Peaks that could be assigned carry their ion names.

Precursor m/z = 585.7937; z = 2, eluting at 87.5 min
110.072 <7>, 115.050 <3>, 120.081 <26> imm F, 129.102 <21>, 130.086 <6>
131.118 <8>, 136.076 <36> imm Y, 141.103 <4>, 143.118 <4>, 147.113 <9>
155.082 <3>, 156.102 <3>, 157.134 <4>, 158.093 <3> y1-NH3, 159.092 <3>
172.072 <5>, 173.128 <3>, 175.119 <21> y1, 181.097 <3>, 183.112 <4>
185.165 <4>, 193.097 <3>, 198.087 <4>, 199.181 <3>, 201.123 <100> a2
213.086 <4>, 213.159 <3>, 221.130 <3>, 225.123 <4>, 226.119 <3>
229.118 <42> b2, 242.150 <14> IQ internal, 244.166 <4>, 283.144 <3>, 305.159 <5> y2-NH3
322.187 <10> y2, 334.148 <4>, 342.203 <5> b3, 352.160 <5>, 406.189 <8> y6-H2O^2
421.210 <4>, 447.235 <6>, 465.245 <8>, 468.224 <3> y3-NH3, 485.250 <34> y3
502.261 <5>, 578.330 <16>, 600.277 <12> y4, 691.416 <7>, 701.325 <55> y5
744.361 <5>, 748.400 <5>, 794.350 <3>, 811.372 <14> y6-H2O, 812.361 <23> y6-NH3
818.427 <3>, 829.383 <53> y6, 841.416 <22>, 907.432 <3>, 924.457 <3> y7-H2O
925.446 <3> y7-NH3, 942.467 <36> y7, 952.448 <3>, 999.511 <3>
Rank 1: DIIQTDYFR 99%
Modified residues: none
Elemental formula: C53H79N13O17
Calculated monoisotopic mass: 1169.5717 Da
Precursor mass error: +1.0 ppm
Explained intensity: 69%
Observed mass: 1169.573 Da
Stretches of unproven order: D1-I2

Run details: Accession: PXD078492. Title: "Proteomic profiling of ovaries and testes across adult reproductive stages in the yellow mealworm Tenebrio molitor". The sample comes from Tenebrio molitor. Experimental condition: material: ovary; time: 1 days post-eclosion. Protein digestion was performed with trypsin. Acquisition: HCD on Q Exactive HF.